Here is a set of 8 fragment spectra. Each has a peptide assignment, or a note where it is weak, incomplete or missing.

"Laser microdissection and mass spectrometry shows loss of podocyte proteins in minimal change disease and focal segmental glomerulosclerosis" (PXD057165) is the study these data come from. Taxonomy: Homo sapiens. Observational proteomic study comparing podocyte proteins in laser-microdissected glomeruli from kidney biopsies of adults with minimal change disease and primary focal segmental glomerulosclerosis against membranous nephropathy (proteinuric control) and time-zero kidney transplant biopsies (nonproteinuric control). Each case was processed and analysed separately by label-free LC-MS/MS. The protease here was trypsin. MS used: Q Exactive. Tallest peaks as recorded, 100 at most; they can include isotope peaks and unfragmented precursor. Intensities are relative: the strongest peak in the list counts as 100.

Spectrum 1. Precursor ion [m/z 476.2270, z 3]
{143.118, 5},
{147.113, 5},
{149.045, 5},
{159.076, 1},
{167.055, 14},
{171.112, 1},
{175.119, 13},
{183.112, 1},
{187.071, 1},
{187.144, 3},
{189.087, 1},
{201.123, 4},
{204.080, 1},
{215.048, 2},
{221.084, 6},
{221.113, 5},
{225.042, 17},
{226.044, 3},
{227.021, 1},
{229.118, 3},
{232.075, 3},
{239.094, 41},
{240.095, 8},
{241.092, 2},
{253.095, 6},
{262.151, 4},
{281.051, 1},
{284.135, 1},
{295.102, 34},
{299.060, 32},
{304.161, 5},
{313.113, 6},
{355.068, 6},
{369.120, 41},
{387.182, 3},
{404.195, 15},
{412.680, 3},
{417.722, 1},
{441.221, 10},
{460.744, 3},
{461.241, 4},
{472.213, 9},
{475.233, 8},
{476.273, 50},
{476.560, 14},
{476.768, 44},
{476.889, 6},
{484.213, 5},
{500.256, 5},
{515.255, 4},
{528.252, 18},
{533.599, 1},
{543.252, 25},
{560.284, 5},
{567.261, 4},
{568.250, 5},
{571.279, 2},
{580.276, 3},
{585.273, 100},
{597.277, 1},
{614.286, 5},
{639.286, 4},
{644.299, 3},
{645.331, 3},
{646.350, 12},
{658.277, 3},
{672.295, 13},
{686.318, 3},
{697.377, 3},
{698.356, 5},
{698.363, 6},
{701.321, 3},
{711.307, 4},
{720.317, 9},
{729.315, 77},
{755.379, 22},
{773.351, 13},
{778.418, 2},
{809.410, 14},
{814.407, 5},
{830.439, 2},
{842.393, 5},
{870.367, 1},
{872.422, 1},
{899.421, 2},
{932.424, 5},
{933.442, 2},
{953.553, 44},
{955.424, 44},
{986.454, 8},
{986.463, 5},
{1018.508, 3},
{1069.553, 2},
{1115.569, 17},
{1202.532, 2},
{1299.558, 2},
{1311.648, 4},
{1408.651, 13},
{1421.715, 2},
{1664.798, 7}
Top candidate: unknown
Precursor neutral mass: 1425.659 Da

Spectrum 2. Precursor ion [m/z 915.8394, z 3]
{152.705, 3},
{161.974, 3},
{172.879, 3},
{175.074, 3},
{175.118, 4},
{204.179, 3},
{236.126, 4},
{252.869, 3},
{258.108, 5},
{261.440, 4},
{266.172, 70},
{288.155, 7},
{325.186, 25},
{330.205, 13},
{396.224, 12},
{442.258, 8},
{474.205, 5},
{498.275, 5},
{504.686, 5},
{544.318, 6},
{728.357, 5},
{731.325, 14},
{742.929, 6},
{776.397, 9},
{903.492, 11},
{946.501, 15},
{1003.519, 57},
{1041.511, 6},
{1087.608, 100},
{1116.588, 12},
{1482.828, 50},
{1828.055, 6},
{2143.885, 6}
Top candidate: K[Methyl]LAYVAAGDLAPINAFIGGLAAQEVMK (prob. 0.30); else KLAYVAAGD[Methyl]LAPINAFIGGLAAQEVMK (prob. 0.05)
Positional isomers that this scan does not fully resolve.
Precursor neutral mass: 2744.496 Da
What each peak is for the leading candidate:
internal QE	258.108
internal PIN	325.186
internal APIN	396.224
b11^2	544.318
y7	776.397
b9	903.492
y9	946.501
y10	1003.519
b11	1087.608
b15	1482.828

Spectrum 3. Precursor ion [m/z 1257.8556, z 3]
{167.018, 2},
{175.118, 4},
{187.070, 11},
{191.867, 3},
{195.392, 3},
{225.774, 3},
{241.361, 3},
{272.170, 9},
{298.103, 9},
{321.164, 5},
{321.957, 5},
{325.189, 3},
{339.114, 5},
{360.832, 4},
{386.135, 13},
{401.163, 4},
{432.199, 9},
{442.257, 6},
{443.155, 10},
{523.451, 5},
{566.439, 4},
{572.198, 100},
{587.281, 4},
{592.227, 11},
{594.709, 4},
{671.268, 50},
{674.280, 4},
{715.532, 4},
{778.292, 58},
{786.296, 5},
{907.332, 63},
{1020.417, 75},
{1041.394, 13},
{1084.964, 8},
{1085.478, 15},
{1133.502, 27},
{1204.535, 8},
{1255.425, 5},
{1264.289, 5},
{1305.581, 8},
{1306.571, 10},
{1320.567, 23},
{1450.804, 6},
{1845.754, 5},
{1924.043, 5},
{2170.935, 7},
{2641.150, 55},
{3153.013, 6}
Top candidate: C[Pyro-carbamidomethyl]LEGEVDC[Carbamidomethyl]WPLTC[Carbamidomethyl]PNLSC[Carbamidomethyl]EYTAILEGEC[Carbamidomethyl]C[Carbamidomethyl]PR (prob. 0.70)
Precursor neutral mass: 3770.545 Da
What each peak is:
y1	175.118
internal EG	187.070
y2	272.170
b3	386.135
internal GEVD	401.163
y3	432.199
b4	443.155
b5	572.198
y4	592.227
b6	671.268
y6	778.292
b7	786.296
y7	907.332
y8	1020.417
y18^2	1084.964
y9	1133.502
y10	1204.535
y11	1305.581
y22^2	1320.567

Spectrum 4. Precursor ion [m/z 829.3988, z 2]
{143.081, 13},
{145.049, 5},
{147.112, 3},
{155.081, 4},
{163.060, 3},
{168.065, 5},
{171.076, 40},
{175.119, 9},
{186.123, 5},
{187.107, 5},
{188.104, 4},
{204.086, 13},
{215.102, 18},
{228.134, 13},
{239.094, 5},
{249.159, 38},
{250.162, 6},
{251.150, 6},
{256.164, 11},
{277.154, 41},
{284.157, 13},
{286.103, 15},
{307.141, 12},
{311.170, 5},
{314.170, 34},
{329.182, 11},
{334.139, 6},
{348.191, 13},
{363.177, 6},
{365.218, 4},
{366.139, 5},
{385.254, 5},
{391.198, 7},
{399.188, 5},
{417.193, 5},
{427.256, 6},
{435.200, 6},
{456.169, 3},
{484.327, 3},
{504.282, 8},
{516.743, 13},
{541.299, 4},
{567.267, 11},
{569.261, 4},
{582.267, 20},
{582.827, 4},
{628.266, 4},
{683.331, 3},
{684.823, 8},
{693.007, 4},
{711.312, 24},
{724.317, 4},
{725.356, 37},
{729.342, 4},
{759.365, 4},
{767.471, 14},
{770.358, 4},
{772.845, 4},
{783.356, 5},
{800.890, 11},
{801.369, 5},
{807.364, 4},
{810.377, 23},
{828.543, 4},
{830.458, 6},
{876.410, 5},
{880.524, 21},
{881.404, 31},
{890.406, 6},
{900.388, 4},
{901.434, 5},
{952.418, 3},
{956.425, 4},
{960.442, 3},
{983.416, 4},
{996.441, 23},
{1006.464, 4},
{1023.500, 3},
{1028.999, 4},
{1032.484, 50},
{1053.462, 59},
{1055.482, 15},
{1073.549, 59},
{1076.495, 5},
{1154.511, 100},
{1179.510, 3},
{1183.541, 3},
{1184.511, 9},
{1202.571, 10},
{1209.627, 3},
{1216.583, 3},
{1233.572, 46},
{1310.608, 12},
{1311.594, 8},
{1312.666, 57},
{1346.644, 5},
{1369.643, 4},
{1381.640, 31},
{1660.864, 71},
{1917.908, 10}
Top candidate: LYAK[Formyl]TGDAVEFQC[Carbamidomethyl]K (prob. 0.90)
Modified residues: formylation on K4 and carbamidomethylation on C13
Backbone bonds with an ion: 13 of 13
From protein: Complement factor H-related protein 5 (CFHR5, Q9BXR6)
Position in protein: 529-542
Taxon: Homo sapiens
Precursor neutral mass: 1656.783 Da
What each peak is:
y1	147.112
a2	249.159
a2 13C	250.162
b2	277.154
y2	307.141
internal AK[Formyl]T-H2O	311.170
internal AK[Formyl]T	329.182
b3	348.191
internal YAK[Formyl]	391.198
y3	435.200
b4	504.282
y4	582.267
y5	711.312
b7-H2O	759.365
y13^2	772.845
y6	810.377
y7	881.404
y8	996.441
y9	1053.462
y10	1154.511
y11	1310.608
y12	1381.640

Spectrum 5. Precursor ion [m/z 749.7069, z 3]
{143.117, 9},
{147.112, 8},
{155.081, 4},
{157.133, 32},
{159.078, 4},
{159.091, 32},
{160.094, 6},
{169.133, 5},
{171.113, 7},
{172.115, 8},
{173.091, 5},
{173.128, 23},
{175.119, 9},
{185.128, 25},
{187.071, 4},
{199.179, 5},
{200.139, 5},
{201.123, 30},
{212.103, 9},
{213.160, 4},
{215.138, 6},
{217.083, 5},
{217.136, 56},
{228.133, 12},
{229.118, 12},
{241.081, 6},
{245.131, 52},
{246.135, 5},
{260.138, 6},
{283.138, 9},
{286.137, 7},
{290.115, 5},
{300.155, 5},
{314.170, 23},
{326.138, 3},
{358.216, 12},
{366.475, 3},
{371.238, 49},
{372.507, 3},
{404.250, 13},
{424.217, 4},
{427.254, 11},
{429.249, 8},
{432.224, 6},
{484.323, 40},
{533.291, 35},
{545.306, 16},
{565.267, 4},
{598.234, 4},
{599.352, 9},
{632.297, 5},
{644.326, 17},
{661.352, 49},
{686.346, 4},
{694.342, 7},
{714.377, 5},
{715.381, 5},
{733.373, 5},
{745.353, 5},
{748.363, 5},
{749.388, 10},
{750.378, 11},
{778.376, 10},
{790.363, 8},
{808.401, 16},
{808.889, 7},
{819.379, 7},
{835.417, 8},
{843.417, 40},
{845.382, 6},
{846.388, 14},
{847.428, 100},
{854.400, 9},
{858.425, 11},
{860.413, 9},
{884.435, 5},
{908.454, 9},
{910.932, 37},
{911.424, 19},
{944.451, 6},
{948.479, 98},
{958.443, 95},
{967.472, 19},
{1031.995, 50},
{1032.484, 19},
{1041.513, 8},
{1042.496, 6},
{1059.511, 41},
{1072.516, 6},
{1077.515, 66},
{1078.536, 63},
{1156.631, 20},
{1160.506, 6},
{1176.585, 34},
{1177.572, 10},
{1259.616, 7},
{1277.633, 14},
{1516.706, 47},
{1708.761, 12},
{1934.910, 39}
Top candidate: ALEILQEEDLIDEDDIPVR with a sodium ion in place of a proton (+21.982 Da) (unlocalised) (prob. 0.90)
Precursor neutral mass: 2246.099 Da
What each peak is:
a2	157.133
y1	175.119
b2	185.128
b3	314.170
y3	371.238
b4	427.254
y4	484.323
y5	599.352
y6	714.377
y13^2	790.363
y7	843.417
y14-H2O^2	845.382
y14^2	854.400
y15^2	910.932
b8	948.479
y8	958.443
y16^2	967.472
y17^2	1031.995
b10	1176.585
b13-NH3	1516.706

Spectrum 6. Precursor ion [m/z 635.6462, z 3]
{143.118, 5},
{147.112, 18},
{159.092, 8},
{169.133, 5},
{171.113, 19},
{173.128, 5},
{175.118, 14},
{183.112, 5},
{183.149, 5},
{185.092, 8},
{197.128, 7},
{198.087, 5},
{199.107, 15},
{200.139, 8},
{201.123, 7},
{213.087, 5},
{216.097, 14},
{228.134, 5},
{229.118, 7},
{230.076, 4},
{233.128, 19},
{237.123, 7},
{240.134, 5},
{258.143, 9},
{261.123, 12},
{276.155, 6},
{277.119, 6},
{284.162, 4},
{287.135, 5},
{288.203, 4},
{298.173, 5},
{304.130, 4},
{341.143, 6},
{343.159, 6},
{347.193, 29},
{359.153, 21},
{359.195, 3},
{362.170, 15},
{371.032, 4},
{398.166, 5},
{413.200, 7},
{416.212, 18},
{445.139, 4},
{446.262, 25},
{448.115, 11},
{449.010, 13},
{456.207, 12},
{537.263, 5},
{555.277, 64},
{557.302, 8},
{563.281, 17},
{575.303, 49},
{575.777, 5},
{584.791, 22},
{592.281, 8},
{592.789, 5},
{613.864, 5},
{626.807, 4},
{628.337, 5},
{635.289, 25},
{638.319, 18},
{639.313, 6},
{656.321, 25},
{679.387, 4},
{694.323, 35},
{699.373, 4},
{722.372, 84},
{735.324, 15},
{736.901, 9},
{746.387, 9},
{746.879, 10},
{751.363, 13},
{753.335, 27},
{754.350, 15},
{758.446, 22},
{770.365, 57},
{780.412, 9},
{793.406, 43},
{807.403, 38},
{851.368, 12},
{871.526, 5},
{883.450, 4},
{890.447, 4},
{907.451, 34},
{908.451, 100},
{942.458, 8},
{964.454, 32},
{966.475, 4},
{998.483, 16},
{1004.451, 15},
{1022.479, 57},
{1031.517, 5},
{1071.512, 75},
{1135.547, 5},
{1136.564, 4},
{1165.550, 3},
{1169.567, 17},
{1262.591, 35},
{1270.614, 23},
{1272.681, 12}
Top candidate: KDDPVTNLN[Deamidated]NAFEVAEK (prob. 0.99)
Modified residues: deamidation on N9
Backbone bonds with an ion: 14 of 16
From protein: Alpha-actinin-4 (ACTN4, O43707)
Position in protein: 217-233
Taxon: Homo sapiens
Precursor neutral mass: 1903.917 Da
What each peak is:
internal VA-CO	143.118
y1	147.112
internal PV-CO	169.133
internal VA	171.113
internal VT-CO	173.128
internal VT-H2O	183.112
internal DP-CO	185.092
internal PV	197.128
internal TN-H2O	198.087
internal NL-CO	200.139
internal VT	201.123
internal DP	213.087
internal TN	216.097
internal NL	228.134
internal LN[Deamidated]	229.118
internal N[Deamidated]N	230.076
y2-H2O	258.143
y2	276.155
internal FE	277.119
internal PVT	298.173
b3-H2O	341.143
internal NLN[Deamidated]	343.159
y3	347.193
b3	359.153
internal DPVT	413.200
y4	446.262
b4	456.207
b5-H2O	537.263
b5	555.277
y5	575.303
b11^2	592.281
b6-H2O	638.319
b6	656.321
y6	722.372
b7-NH3	753.335
b7	770.365
y7	793.406
b8	883.450
y8	907.451
b9	998.483
y9	1022.479
y10	1135.547
b11-H2O	1165.550

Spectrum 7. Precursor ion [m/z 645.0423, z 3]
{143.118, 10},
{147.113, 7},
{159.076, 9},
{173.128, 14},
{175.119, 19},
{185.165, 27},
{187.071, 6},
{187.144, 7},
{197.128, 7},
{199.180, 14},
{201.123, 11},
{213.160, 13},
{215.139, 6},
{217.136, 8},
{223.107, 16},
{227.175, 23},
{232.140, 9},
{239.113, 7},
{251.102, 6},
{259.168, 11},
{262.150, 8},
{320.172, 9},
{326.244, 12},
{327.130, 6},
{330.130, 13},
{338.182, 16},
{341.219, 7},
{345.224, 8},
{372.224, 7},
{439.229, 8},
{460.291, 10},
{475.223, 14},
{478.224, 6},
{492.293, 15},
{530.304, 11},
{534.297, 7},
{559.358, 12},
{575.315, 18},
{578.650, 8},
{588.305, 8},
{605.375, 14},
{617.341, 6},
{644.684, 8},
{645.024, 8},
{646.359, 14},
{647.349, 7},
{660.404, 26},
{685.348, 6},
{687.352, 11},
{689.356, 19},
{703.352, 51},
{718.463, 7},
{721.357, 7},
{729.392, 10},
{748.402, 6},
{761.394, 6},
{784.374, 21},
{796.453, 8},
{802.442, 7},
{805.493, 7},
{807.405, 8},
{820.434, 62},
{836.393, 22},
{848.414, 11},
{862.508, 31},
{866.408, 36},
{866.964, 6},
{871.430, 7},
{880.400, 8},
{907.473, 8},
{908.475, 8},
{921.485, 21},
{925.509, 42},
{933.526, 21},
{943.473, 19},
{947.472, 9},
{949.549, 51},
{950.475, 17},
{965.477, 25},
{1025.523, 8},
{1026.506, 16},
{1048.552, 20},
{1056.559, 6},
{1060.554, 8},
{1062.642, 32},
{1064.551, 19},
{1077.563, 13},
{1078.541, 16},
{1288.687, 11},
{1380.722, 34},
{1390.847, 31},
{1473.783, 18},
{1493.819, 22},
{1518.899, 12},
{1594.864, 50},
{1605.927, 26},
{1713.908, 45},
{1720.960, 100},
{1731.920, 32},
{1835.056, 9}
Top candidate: VLDSGAPIK[Methyl]IPVGPETLGR (prob. 0.75); else VLD[Methyl]SGAPIKIPVGPETLGR (prob. 0.05)
Positional isomers that this scan does not fully resolve.
From protein: ATP synthase F(1) complex subunit beta, mitochondrial (ATP5F1B, P06576)
Position in protein: 125-143
Taxon: Homo sapiens
Precursor neutral mass: 1932.105 Da
What each peak is for the leading candidate:
y1	175.119
a2	185.165
b2	213.160
y2	232.140
y3	345.224
y5	575.315
y7	729.392
y9-NH3	908.475
y9	925.509
y13	1390.847
y15	1518.899
y16	1605.927
y17	1720.960

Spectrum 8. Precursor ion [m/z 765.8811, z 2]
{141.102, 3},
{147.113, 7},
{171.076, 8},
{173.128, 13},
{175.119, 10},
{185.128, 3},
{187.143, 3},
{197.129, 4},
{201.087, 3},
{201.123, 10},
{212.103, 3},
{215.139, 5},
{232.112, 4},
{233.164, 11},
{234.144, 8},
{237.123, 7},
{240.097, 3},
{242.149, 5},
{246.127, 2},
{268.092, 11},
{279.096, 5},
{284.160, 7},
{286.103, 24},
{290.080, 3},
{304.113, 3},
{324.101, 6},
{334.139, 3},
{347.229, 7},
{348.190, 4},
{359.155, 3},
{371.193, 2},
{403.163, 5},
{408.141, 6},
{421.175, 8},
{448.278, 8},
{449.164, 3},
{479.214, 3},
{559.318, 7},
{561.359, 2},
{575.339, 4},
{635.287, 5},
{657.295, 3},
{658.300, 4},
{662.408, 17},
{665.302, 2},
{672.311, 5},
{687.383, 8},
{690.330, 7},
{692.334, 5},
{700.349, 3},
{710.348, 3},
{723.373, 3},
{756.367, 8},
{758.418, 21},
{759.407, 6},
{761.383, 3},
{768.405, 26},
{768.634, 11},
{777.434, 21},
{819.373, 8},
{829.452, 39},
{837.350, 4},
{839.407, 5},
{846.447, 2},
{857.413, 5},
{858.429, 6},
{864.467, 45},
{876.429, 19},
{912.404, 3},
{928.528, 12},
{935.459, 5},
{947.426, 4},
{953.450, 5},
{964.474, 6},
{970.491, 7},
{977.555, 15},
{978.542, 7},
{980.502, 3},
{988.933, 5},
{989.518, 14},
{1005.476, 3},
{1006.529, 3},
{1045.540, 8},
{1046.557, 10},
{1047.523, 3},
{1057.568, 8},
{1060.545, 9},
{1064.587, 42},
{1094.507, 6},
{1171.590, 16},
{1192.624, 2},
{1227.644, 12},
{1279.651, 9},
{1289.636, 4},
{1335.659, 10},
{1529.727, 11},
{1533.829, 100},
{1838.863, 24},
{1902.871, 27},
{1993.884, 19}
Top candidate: DSTYSLSS[Formyl]TLTLSK (prob. 0.85)
Modified residues: formylation on S8
Backbone bonds with an ion: 11 of 13
Precursor neutral mass: 1529.748 Da
What each peak is:
y1	147.113
y2	234.144
b3-H2O	286.103
b3	304.113
y3	347.229
y4	448.278
b4-H2O	449.164
y5	561.359
y6	662.408
y7	777.434
y8	864.467
y9	977.555
y10	1064.587
y11	1227.644